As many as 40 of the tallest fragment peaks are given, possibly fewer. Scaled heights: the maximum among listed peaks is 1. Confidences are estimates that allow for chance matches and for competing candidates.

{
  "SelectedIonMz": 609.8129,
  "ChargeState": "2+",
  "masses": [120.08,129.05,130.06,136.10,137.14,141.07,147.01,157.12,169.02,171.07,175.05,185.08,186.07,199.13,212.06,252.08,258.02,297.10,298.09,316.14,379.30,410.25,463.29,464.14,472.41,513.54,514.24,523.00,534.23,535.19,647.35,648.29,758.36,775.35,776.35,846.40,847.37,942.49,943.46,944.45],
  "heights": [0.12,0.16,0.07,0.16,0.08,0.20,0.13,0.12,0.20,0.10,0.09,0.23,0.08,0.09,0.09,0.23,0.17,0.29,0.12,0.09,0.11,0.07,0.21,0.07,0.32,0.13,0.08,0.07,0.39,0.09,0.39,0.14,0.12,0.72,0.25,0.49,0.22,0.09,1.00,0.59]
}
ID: SSTPAQLAFMR(+10)
Assignment confidence: high
Runners-up: none found
Modifications: a heavy SILAC label on R11 | Intensity explained: 72% | Bond coverage: 9 of 10 | Protein: Host cell factor 1 (HCFC1, P51610) | Location: 1940-1950 | Measured neutral mass: 1217.611 Da | Order not fixed by the main ion series: none
Explained peaks:
- 185.08: y1
- 316.14: y2
- 463.29: y3
- 534.23: y4
- 647.35: y5
- 775.35: y6
- 846.40: y7
- 943.46: y8
- 472.41: y8^2
- 523.00: y9^2
- 175.05: b2
- 758.36: y6-NH3
- 157.12: b2-H2O
- 258.02: b3-H2O
- 147.01: a2
- 120.08: immonium F
- 464.14: y3+i
- 535.19: y4+i
- 648.29: y5+i
- 776.35: y6+i
- 847.37: y7+i
- 944.45: y8+i

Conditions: Sample source (organism): Homo sapiens. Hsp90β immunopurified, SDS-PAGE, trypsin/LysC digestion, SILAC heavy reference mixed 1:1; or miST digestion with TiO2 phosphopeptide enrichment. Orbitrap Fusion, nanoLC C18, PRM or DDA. MS/MS acquired on Orbitrap Fusion. Fragment masses are of low resolution, good to about 0.5 m/z.